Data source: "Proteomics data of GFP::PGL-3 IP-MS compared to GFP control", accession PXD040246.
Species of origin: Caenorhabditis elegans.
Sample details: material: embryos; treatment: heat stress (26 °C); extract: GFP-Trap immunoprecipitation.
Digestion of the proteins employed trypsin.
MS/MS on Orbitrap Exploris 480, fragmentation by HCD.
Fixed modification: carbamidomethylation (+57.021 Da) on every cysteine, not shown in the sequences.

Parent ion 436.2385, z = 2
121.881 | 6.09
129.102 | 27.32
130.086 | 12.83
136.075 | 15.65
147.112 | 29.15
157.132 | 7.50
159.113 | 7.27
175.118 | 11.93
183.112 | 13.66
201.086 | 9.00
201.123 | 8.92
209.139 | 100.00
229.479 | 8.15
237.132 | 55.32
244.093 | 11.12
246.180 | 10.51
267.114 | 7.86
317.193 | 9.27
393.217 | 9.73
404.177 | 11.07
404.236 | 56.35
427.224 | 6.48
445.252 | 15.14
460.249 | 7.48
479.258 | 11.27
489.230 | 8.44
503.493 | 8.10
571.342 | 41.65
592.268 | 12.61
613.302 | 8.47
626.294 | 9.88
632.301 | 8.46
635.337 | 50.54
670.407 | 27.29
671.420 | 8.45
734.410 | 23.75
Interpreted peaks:
129.10 y1-18
130.09 y1-17
147.11 y1
209.14 a2
237.13 b2
246.18 y2
393.22 y3
404.24 parent-64^2
479.26 b4
571.34 y5-64
626.29 b5
635.34 y5
670.41 y6-64
734.41 y6
Proposed sequence: HVLEM(+15.99)VK (99%)
PTMs: oxidation on M5
Molecular formula: C38H66N10O11S
Calculated monoisotopic mass: 870.4633 Da
Precursor error: -1.0 ppm